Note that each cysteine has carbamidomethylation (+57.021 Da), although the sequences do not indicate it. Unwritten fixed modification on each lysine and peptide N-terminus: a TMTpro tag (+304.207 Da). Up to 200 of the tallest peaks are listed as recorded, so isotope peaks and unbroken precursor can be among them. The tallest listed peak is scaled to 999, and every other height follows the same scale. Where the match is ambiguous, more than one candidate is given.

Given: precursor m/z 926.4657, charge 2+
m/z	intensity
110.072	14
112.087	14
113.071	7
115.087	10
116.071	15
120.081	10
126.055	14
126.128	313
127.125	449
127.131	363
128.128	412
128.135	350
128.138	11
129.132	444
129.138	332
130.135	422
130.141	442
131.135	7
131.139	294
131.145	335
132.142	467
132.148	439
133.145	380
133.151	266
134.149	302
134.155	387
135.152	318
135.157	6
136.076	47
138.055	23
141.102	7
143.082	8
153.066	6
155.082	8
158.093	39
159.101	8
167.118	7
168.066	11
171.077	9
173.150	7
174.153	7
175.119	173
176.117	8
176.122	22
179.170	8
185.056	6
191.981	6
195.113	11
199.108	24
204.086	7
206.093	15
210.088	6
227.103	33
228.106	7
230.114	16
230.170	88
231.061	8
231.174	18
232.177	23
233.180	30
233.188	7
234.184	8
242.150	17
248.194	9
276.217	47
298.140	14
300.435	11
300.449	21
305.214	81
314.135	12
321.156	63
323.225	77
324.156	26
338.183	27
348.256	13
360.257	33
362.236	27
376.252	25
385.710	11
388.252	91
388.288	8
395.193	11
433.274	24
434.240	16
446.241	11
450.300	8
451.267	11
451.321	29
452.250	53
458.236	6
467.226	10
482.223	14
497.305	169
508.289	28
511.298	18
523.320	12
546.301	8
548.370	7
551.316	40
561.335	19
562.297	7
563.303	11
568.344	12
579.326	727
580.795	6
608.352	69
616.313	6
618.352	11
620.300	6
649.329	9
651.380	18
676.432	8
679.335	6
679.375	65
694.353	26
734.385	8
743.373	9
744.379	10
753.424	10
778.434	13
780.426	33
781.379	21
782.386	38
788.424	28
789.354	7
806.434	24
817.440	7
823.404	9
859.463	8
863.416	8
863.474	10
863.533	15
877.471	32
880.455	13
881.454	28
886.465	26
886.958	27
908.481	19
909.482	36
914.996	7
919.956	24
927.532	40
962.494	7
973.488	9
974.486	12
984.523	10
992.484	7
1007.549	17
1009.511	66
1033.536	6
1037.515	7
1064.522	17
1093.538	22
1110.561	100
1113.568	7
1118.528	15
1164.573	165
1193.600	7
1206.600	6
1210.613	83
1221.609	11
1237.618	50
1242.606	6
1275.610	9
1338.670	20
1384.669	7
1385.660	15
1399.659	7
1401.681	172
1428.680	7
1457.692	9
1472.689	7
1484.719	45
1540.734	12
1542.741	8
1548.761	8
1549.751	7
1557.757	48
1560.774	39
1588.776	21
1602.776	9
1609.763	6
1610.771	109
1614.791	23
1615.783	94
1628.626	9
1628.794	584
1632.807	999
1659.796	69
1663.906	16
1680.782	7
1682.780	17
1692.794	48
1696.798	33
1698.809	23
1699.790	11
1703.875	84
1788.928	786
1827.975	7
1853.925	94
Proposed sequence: M(+15.99)YQTQVSDAGLYR
P(correct): 0.99
Molecular formula: C74[13C]7H127N19[15N]2O26S | Calculated monoisotopic mass: 1850.9157 Da | Mass error: +0.6 ppm | Intensity explained: 59% | Bonds covered: 11 of 12
Fragment matches: 175.119 -> y1 | 338.183 -> y2 | 451.267 -> y3 | 508.289 -> y4 | 579.326 -> y5 | 694.353 -> y6 | 781.379 -> y7 | 880.455 -> y8 | 1237.618 -> y11 | 452.250 -> b1 | 743.373 -> b3 | 158.093 -> y1-NH3 | 321.156 -> y2-NH3 | 434.240 -> y3-NH3 | 562.297 -> y5-NH3 | 551.316 -> b2-CH4SO | 679.375 -> b3-CH4SO | 780.426 -> b4-CH4SO | 908.481 -> b5-CH4SO | 1007.549 -> b6-CH4SO | 1659.796 -> b12-H2O | 242.150 -> internal AGL | 112.087 -> immonium R-NH3 | 136.076 -> immonium Y | 305.214 -> whole tag | 126.128 -> tag reporter | 127.125 -> tag reporter | 127.131 -> tag reporter | 128.128 -> tag reporter | 128.135 -> tag reporter | 128.138 -> tag reporter | 129.132 -> tag reporter | 129.138 -> tag reporter | 130.135 -> tag reporter | 130.141 -> tag reporter | 131.135 -> tag reporter | 131.139 -> tag reporter | 131.145 -> tag reporter | 132.142 -> tag reporter | 132.148 -> tag reporter | 133.145 -> tag reporter | 133.151 -> tag reporter | 134.149 -> tag reporter | 134.155 -> tag reporter | 135.152 -> tag reporter | 135.157 -> tag reporter | 176.122 -> y1 M+1

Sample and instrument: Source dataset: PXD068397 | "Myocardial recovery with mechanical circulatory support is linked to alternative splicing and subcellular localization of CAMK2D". Sample species: Homo sapiens. enzyme=trypsin. Instrument = Q Exactive HF-X. Note that fragments of known charge are reported as if singly charged.